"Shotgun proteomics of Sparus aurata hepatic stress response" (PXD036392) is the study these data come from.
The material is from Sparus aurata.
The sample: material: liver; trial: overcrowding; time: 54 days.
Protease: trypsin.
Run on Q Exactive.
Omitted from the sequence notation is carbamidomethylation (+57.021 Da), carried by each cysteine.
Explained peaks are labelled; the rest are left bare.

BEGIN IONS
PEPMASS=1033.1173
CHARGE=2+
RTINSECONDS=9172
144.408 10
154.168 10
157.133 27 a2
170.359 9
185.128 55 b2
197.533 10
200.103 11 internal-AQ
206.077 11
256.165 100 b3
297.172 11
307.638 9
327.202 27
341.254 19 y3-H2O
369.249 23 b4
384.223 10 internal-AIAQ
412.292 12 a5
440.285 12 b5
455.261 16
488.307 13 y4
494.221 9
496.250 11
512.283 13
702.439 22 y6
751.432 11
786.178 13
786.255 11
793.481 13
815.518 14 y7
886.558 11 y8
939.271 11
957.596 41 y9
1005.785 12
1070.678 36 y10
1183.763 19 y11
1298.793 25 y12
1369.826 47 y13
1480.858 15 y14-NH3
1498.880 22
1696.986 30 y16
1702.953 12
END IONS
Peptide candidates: {"ALAIAQQADIIAALTLEVLK": "high, 99%"}
Mods: none; Share of listed intensity explained: 68%; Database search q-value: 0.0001; Precursor neutral mass: 2064.220 Da; Order not shown by the fragments: A1-L2, T15-L16, E17-K20